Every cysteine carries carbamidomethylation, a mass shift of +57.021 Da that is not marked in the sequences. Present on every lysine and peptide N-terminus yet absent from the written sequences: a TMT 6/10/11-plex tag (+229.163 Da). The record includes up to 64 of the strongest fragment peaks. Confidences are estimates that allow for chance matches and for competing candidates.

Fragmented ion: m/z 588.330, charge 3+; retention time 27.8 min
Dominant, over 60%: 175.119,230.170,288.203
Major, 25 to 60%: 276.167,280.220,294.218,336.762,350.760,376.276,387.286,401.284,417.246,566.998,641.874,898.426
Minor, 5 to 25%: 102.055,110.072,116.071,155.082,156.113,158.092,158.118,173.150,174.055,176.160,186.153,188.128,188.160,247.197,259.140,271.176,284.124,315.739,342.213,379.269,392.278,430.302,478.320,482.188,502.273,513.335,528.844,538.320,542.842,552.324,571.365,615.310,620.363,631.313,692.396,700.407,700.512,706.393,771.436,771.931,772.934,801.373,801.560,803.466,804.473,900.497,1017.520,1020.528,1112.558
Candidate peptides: {"KLTPGEM(ox)DEIR": 0.99}
PTMs: oxidation on M7; Intensity explained: 51%; Cleavages seen: 8 of 10; Organism: Mus musculus; Precursor neutral mass: 1761.968 Da; Residues the ladder does not order: P4-G5, M7-D8
What each peak is:
102.06 → immonium E
158.09 → y1-NH3+
175.12 → y1+
230.17 → tag ion
271.18 → y2-NH3+
284.12 → internal PGE
288.20 → y2+
294.22 → b1++
350.76 → b2++
392.28 → b3-H2O++
401.28 → b3++
417.25 → y3+
478.32 → b5++
542.84 → b6++
567.00 → precursor-CH4SO+++
615.31 → y5-CH4SO+
700.51 → b2+
801.37 → y7-CH4SO+
801.56 → b3+
898.43 → y8-CH4SO+
1112.56 → y10-CH4SO+

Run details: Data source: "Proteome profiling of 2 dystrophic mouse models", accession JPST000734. The sample derives from Mus musculus. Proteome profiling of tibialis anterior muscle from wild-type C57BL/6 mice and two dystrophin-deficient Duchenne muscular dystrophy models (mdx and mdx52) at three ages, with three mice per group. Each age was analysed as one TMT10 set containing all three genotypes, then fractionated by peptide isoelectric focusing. Sample details: strain: C57BL/6 background; material: tibialis anterior muscle; health: mixed: healthy and Duchenne muscular dystrophy models; multiplexed genotypes: wild type, mdx, mdx52 (3 mice each); fraction: IEF fraction 67. Digestion enzyme: trypsin. Instrument and fragmentation method: Q Exactive, HCD.